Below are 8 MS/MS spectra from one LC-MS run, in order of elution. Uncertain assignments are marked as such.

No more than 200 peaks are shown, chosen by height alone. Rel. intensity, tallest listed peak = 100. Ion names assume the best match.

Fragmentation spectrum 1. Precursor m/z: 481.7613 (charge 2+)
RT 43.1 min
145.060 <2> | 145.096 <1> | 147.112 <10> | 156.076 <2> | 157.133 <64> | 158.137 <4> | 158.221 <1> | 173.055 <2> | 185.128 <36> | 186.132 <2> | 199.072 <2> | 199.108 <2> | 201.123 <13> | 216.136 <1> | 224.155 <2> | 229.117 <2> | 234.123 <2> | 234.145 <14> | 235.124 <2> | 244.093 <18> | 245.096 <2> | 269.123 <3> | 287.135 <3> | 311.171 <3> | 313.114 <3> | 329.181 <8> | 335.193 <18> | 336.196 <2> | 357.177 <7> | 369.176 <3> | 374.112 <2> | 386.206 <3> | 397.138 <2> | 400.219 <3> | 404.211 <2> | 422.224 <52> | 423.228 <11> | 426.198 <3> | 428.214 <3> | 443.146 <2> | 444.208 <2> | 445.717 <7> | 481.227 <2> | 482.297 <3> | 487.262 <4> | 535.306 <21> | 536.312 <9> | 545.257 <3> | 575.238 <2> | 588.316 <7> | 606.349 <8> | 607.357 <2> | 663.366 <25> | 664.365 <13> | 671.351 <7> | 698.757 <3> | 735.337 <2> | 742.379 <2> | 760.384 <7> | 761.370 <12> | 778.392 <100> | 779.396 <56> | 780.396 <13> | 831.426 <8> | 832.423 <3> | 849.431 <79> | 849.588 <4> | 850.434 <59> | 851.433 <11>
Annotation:
147.112  y1
234.145  y2
335.193  y3
422.224  y4
535.306  y5
606.349  y6
663.366  y7
778.392  y8
849.431  y9
185.128  b2
357.177  b4
428.214  b5
216.136  y2-18
404.211  y4-18
760.384  y8-18
761.370  y8-17
831.426  y9-18
157.133  a2
329.181  a4
400.219  a5
145.060  int(N[Deamidated]G-28)
173.055  int(N[Deamidated]G)
201.123  int(IS)
244.093  int(AN[Deamidated]G)
158.137  a2 iso1
186.132  b2 iso1
245.096  int(AN[Deamidated]G) iso1
336.196  y3 iso1
423.228  y4 iso1
536.312  y5 iso1
607.357  y6 iso1
664.365  y7 iso1
779.396  y8 iso1
780.396  y8 iso2
832.423  y9-18 iso1
850.434  y9 iso1
851.433  y9 iso2
Top hit: IAN[Deamidated]GAISTSK (very strong)
Measured neutral mass: 961.508 Da; Order not shown by the fragments: none

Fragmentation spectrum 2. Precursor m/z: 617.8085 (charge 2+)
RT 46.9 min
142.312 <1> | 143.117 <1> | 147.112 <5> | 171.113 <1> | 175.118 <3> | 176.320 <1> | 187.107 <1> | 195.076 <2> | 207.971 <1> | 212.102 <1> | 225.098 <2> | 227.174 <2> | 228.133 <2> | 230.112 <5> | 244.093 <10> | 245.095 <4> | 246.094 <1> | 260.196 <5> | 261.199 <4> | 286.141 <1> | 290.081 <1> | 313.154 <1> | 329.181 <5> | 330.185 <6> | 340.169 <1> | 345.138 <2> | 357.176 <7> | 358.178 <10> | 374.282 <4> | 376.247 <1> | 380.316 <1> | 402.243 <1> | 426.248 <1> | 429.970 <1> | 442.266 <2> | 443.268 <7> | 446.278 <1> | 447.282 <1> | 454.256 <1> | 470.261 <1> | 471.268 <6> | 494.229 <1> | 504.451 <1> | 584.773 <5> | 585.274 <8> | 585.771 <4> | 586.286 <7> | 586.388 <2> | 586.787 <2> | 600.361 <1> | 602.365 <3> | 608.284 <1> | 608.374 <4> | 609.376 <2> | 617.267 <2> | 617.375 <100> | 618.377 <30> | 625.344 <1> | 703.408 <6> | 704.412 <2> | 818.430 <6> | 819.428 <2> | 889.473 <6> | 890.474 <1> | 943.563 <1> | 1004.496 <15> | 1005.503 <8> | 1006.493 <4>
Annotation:
175.118  y1
402.243  y3
602.365  y5
703.408  y6
818.430  y7
889.473  y8
1004.496  y9
230.112  b2
345.138  b3
212.102  b2-18
329.181  int(TVQ)
704.412  y6 iso1
819.428  y7 iso1
890.474  y8 iso1
1005.503  y9 iso1
Top hit: TQDADTTVQVR via the M+1 peak (very strong)
Measured neutral mass: 1233.602 Da (M+1 peak); Order not shown by the fragments: T1-Q2, T7-V8, Q9-V10

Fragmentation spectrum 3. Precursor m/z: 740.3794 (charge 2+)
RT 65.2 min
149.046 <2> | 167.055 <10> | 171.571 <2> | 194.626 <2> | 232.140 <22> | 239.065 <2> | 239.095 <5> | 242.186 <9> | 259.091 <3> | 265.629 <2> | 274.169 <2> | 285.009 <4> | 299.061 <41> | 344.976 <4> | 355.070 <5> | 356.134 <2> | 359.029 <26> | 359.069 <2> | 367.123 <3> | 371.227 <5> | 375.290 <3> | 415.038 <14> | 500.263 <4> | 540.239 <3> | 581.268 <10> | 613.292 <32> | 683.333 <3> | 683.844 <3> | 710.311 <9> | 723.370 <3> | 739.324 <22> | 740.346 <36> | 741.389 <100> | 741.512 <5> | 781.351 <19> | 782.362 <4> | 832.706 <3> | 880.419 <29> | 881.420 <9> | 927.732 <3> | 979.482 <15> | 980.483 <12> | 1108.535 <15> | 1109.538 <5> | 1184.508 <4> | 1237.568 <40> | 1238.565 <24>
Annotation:
232.140  y2
581.268  y5
710.311  y6
781.351  y7
880.419  y8
979.482  y9
1108.535  y10
1237.568  y11
683.333  y12^2
242.186  b2
371.227  b3
500.263  b4
259.091  int(EE)
881.420  y8 iso1
980.483  y9 iso1
1109.538  y10 iso1
1238.565  y11 iso1
Top hit: LKEEVVAEYADGR via the M+1 peak (very strong)
Measured neutral mass: 1478.744 Da (M+1 peak); Order not shown by the fragments: Y9-D11, G12-R13

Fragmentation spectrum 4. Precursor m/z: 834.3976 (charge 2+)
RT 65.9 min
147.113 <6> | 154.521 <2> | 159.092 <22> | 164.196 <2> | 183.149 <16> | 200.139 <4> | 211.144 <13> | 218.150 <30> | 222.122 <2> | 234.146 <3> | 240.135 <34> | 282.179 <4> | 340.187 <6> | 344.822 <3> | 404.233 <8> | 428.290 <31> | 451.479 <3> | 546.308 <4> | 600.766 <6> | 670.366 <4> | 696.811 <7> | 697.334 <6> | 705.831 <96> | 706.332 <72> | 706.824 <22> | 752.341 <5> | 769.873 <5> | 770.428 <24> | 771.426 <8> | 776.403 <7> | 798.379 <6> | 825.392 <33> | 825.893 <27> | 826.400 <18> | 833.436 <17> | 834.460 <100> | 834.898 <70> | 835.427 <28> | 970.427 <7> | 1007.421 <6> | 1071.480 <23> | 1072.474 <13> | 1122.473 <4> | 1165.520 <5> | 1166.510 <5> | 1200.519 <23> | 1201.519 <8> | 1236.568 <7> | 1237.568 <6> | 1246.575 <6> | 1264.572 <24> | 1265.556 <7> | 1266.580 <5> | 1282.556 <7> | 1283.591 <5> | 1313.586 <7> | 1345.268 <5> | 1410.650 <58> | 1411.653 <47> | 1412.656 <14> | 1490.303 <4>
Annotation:
147.113  y1
218.150  y2
404.233  y3
546.308  y5
697.334  y6
798.379  y7
970.427  y9
1071.480  y10
1200.519  y11
600.766  y11^2
1313.586  y12
1410.650  y13
705.831  y13^2
769.873  y14^2
1122.473  b10
1264.572  b12
200.139  y2-18
696.811  y13-18^2
240.135  b2-18
1246.575  b12-18
752.341  b14-18^2
1236.568  a12
825.392  precursor-18^2
183.149  int(PL-28)
211.144  int(PL)
340.187  int(PLE)
159.092  imm. W
706.332  y13^2 iso1
825.893  precursor-18^2 iso1
826.400  precursor-18^2 iso2
1201.519  y11 iso1
1237.568  a12 iso1
1411.653  y13 iso1
1412.656  y13 iso2
Top hit: EKPLETGDTEAAWAK plus a sodium ion in place of a proton (+21.982 Da), site not determined (strong)
Measured neutral mass: 1666.781 Da

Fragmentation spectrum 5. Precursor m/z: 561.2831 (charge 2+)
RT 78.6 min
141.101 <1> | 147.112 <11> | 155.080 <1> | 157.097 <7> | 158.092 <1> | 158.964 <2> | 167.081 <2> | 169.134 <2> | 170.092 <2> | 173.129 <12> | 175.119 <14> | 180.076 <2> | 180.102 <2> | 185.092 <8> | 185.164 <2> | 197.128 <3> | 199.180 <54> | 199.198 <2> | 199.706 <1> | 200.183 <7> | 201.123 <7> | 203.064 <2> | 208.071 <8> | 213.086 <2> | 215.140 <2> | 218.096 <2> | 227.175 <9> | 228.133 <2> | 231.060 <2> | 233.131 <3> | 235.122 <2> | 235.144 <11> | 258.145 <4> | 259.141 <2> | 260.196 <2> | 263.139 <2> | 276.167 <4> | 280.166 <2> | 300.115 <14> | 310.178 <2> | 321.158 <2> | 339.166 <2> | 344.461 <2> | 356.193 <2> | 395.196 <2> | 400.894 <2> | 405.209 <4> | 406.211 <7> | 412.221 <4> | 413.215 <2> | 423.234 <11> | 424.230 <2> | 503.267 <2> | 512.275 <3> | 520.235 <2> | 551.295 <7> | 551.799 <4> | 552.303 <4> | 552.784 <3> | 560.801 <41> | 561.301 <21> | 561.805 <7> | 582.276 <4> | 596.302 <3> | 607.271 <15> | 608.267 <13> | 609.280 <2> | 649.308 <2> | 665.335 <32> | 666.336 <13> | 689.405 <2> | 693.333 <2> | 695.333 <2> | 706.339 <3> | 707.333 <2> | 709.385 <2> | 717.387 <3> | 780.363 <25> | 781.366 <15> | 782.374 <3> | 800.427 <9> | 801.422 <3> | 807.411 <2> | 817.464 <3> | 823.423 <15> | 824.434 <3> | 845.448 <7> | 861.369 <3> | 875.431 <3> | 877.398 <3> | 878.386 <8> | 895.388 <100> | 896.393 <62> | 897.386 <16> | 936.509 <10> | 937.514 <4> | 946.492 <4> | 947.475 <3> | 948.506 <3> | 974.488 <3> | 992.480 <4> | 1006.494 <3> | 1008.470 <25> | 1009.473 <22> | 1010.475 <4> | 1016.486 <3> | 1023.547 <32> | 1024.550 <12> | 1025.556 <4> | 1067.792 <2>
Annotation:
175.119  y1
276.167  y2
423.234  y3
551.295  y4
665.335  y5
780.363  y6
895.388  y7
1008.470  y8
227.175  b2
158.092  y1-17
259.141  y2-17
406.211  y3-17
199.180  a2
203.064  int(DD-28)
231.060  int(DD)
200.183  a2 iso1
552.303  y4 iso1
666.336  y5 iso1
781.366  y6 iso1
782.374  y6 iso2
896.393  y7 iso1
1009.473  y8 iso1
1010.475  y8 iso2
Top hit: LLDDNQFTR (very strong)
Measured neutral mass: 1120.552 Da; Peptide ends: one end was not made by the enzyme; Order not shown by the fragments: none

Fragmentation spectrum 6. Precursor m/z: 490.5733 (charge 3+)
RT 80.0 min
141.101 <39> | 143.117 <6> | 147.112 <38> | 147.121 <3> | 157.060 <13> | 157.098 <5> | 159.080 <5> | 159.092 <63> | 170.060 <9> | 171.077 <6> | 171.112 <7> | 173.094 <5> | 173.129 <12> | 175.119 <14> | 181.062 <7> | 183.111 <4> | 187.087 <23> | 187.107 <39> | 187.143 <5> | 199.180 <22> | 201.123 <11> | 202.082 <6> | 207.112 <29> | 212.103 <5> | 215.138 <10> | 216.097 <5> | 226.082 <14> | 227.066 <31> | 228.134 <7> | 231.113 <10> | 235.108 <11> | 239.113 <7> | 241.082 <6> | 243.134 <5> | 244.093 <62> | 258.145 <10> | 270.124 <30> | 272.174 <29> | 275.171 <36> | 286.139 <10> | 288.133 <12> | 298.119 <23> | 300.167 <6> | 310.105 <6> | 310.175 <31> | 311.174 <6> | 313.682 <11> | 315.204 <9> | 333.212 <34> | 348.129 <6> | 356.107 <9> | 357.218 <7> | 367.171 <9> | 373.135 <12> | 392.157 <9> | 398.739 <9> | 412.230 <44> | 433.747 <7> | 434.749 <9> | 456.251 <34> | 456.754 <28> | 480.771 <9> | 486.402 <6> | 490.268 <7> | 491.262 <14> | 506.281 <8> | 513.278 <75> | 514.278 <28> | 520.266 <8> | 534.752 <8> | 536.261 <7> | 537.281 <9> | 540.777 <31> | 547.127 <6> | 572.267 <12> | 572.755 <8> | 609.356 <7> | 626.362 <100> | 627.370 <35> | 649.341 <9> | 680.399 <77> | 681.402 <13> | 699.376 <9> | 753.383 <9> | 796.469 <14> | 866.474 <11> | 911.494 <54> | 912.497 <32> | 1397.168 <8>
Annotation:
147.112  y1
275.171  y3
412.230  y4
513.278  y5
626.362  y6
313.682  y6^2
796.469  y8
398.739  y8^2
911.494  y9
456.251  y9^2
244.093  b2
373.135  b3
201.123  y2-17
258.145  y3-17
540.777  y10-17^2
226.082  b2-18
227.066  b2-17
356.107  b3-17
216.097  a2
143.117  int(GI-28)
171.112  int(GI)
187.143  int(IT-28)
215.138  int(IT)
239.113  int(TH)
286.139  int(N[Deamidated]GI)
367.171  int(THGA)
159.092  imm. W
456.754  y9^2 iso1
514.278  y5 iso1
627.370  y6 iso1
912.497  y9 iso1
Top hit: DQEWN[Deamidated]GIITHGAK (strong)
Measured neutral mass: 1468.698 Da; Order not shown by the fragments: D1-Q2, G6-I7, G11-A12

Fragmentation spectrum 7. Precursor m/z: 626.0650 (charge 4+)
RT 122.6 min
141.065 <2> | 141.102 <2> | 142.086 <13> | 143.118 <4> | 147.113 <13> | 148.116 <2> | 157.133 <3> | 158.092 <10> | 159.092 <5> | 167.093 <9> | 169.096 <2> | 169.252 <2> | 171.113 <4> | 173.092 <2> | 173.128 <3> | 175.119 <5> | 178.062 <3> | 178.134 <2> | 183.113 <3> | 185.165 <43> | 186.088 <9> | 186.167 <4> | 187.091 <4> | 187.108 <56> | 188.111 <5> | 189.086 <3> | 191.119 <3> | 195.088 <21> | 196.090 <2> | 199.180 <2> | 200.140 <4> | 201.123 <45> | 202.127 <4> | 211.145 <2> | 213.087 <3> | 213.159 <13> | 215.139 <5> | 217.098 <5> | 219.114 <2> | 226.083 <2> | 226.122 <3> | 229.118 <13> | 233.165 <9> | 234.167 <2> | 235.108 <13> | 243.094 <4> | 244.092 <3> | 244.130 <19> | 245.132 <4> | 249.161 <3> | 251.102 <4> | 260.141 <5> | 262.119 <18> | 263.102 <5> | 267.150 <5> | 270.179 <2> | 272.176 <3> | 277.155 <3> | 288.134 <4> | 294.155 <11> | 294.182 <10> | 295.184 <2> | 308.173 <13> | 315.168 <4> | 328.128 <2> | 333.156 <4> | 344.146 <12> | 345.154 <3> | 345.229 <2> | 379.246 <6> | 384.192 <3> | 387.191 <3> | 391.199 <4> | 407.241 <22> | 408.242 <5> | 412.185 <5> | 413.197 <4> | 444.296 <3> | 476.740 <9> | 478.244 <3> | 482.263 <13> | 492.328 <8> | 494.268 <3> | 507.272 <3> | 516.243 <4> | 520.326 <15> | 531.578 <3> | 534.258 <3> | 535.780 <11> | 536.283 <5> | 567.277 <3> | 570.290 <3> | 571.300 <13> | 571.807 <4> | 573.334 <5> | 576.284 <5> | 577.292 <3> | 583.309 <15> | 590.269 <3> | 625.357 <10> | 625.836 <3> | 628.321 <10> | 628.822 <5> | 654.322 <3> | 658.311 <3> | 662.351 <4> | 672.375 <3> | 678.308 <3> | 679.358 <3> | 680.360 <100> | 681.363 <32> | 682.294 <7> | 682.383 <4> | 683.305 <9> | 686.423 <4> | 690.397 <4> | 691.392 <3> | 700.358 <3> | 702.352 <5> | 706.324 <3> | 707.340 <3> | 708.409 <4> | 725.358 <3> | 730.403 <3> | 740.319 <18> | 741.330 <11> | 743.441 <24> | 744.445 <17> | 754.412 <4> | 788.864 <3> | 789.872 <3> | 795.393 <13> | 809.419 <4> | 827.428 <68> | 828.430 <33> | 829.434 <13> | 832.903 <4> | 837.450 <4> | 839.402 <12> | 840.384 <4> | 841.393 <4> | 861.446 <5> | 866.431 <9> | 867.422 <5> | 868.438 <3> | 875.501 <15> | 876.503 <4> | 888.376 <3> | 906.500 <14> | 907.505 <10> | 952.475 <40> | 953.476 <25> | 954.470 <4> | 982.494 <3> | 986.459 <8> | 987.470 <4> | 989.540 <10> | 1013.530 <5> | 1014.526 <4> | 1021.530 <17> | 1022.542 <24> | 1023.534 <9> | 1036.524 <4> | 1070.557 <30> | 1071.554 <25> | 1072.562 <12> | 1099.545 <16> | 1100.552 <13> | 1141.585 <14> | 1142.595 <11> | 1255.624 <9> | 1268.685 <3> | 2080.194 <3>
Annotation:
147.113  y1
294.182  y2
482.263  y4
583.309  y5
680.360  y6
827.428  y7
1013.530  y8
507.272  y8^2
1070.557  y9
535.780  y9^2
1141.585  y10
571.300  y10^2
1255.624  y11
628.321  y11^2
832.903  y14^2
213.159  b2
270.179  b3
407.241  b4
520.326  b5
708.409  b7
837.450  b8
952.475  b9
476.740  b9^2
1099.545  b10
277.155  y2-17
662.351  y6-18
809.419  y7-18
690.397  b7-18
707.340  b13-18^2
185.165  a2
379.246  a4
492.328  a5
1071.554  a10
158.092  int(NA-28)
167.093  int(GH-28)
173.128  int(LS-28)
183.113  int(LS-18)
186.088  int(NA)
189.086  int(ST)
195.088  int(GH)
201.123  int(LS)
235.108  int(DF-28)
244.130  int(GK[Carboxymethyl])
262.119  int(FN)
263.102  int(DF)
294.155  int(VGH)
308.173  int(GHL)
315.168  int(AGK[Carboxymethyl])
333.156  int(FNA)
387.191  int(PTST)
391.199  int(GK[Carboxymethyl]F)
534.258  int(PTSTF)
148.116  y1 iso1
186.167  a2 iso1
196.090  int(GH) iso1
202.127  int(LS) iso1
245.132  int(GK[Carboxymethyl]) iso1
295.184  y2 iso1
408.242  b4 iso1
536.283  y9^2 iso1
571.807  y10^2 iso1
628.822  y11^2 iso1
681.363  y6 iso1
828.430  y7 iso1
829.434  y7 iso2
953.476  b9 iso1
1014.526  y8 iso1
1072.562  a10 iso1
1100.552  b10 iso1
1142.595  y10 iso1
Top hit: LVGHLSTEDFFNAGK[Carboxymethyl]FPTSTFK (moderate)
Measured neutral mass: 2500.231 Da

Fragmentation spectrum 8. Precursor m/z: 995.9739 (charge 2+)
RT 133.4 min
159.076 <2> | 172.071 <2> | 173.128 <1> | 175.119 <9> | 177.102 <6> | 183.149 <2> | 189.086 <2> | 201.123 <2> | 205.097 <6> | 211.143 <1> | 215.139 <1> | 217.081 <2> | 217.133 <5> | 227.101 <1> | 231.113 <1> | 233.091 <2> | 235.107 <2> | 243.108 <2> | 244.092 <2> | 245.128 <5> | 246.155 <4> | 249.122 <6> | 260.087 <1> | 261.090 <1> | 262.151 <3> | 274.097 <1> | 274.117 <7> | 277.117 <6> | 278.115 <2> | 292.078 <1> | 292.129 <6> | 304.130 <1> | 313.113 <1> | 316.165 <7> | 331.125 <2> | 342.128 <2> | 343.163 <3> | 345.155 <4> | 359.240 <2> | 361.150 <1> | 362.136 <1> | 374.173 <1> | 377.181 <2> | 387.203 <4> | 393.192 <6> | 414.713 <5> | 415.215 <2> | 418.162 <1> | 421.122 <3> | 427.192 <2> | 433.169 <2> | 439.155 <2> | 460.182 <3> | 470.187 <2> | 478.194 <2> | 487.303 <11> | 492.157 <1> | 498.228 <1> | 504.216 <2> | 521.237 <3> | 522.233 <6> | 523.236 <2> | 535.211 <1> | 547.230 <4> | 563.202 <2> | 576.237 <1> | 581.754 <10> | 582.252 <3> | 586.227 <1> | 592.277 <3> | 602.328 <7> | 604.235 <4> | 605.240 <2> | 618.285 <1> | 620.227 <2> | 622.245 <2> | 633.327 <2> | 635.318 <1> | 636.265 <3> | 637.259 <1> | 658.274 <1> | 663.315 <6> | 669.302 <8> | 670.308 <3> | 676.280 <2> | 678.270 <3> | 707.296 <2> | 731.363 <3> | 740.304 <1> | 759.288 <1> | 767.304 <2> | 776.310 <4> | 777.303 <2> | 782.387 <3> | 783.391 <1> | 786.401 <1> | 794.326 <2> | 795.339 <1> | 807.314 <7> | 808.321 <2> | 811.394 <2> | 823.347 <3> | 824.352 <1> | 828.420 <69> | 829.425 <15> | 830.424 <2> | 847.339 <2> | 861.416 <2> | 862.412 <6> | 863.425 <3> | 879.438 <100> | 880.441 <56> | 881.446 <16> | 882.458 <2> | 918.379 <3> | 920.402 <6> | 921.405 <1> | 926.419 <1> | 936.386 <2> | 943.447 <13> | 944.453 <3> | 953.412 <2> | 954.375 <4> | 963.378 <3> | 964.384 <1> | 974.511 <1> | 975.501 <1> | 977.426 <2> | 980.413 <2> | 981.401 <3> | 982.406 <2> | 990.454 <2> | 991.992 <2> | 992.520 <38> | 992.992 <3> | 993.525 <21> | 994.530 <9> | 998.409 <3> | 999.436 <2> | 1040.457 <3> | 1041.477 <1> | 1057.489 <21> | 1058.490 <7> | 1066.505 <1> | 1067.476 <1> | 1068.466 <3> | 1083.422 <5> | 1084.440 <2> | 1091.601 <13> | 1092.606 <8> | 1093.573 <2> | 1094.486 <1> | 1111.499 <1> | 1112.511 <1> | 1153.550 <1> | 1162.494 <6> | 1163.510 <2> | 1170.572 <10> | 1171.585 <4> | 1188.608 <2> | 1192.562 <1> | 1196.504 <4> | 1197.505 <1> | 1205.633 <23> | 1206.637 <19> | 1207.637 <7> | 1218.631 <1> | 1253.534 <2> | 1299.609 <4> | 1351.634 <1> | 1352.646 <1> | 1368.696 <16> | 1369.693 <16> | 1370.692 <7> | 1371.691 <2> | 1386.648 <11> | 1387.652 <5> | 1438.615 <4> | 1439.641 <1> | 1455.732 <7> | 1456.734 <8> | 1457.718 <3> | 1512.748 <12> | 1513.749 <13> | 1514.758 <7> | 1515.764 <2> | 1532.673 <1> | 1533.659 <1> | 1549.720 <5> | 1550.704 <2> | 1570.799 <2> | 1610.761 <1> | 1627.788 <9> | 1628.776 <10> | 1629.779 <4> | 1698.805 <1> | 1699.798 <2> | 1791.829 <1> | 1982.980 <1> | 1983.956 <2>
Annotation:
175.119  y1
262.151  y2
393.192  y3
522.233  y4
669.302  y5
782.387  y6
879.438  y7
992.520  y8
1205.633  y10
1368.696  y11
1455.732  y12
1512.748  y13
1627.788  y14
1698.805  y15
205.097  b2
292.129  b3
478.194  b5
535.211  b6
622.245  b7
1111.499  b11
245.128  y2-17
862.412  y7-17
974.511  y8-18
975.501  y8-17
1188.608  y10-17
1610.761  y14-17
274.117  b3-18
345.155  b4-18
460.182  b5-18
604.235  b7-18
767.304  b8-18
980.413  b10-18
981.401  b10-17
1094.486  b11-17
177.102  a2
159.076  int(SA)
183.149  int(IP-28)
211.143  int(IP)
235.107  int(FS)
244.092  int(ADG)
249.122  int(FE-28)
260.087  int(DGS)
261.090  int(EM)
277.117  int(FE)
278.115  int(YN)
331.125  int(SADG)
377.181  int(YNV)
523.236  y4 iso1
605.240  b7-18 iso1
670.308  y5 iso1
783.391  y6 iso1
880.441  y7 iso1
881.446  y7 iso2
982.406  b10-17 iso1
993.525  y8 iso1
994.530  y8 iso2
1112.511  b11 iso1
1206.637  y10 iso1
1207.637  y10 iso2
1369.693  y11 iso1
1370.692  y11 iso2
1371.691  y11 iso3
1456.734  y12 iso1
1513.749  y13 iso1
1514.758  y13 iso2
1515.764  y13 iso3
1699.798  y15 iso1
Top hit: GFSADGSYNVIPIFEMSR via the M+1 peak (very strong)
Measured neutral mass: 1989.933 Da (M+1 peak); Order not shown by the fragments: G1-F2, N9-V10

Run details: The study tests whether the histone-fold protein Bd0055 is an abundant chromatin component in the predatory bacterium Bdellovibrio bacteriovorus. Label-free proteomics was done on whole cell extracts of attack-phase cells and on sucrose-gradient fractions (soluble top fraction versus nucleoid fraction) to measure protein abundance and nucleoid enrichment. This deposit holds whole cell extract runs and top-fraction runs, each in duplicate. Sample conditions: organism: Bdellovibrio bacteriovorus; material: cells; extract: whole cell extract; method: Q Exactive, HCD, 120 min gradient. Proteins were cut into peptides with trypsin. Precursors were fragmented using HCD.